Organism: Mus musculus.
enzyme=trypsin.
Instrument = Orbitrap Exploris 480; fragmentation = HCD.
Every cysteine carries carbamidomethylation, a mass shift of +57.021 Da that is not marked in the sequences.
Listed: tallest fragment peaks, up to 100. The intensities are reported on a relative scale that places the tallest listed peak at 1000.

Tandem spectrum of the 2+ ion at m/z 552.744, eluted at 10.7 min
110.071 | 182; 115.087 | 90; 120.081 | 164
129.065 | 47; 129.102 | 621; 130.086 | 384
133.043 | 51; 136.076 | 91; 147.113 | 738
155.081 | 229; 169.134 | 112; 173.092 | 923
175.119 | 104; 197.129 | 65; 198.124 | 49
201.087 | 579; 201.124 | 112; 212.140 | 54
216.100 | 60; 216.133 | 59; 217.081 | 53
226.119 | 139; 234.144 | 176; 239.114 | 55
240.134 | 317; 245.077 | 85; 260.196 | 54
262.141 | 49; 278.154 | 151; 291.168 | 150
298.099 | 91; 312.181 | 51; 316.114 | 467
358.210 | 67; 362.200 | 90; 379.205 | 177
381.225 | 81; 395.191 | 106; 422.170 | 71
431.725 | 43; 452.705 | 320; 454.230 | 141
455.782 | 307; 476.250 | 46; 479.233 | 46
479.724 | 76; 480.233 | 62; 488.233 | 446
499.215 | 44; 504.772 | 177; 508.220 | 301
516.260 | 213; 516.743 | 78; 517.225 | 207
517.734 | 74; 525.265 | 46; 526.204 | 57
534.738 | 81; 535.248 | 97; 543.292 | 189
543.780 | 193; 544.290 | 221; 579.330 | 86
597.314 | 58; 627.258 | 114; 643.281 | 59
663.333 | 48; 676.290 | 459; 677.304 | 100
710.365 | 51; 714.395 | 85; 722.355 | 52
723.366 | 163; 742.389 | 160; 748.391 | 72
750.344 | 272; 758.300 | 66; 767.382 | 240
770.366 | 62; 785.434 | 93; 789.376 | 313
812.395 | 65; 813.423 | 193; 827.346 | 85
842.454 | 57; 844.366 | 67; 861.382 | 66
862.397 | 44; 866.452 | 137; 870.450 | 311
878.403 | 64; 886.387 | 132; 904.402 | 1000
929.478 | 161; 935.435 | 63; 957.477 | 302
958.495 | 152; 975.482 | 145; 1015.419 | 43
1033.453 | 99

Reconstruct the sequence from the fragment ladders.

Precursor m/z = 552.744, charge = 2+, neutral mass = 1103.473 Da.

For the y series, read from the C-terminus and start from water plus a proton (19.018):
y1 147.113: +128.095 = K
y2 278.154: +131.041 = M
y3 379.205: +101.051 = T
y4 516.260: +137.055 = H
y5 676.290: +160.030 = C(+57.02)
y6 789.376: +113.086 = L/I
y7 904.402: +115.026 = D
y8 1033.453: +129.051 = E
Last y ion to MH+: 71.03 = A

With a proton (1.007) as the starting point, the b ladder from the N-terminus reads:
b2 201.087: +200.080 = maybe A + E; order not shown
b3 316.114: +115.027 = D

The spectrum matches AEDLCHTMK, whose calculated mass is 1103.474 Da. The masses do not tell L from I, so that choice is not read from the ladders.

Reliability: firm, 99%
Fragment ions:
y7 904.402
a2 173.092
y1 147.113
y1-H2O 129.102
b2 201.087
b3 316.114
y5 676.290
y1-NH3 130.086
y7(2+) 452.705
y6 789.376
y8-H2O(2+) 508.220
y4 516.260
y8(2+) 517.225
imm. H 110.071
y3 379.205
y2 278.154
y7-H2O 886.387
y6(2+) 395.191
y8 1033.453
int. CH 298.099
int. ED 245.077
int. DLCH 526.204
int. HT 239.114
int. ED-CO 217.081
imm. C(cam) 133.043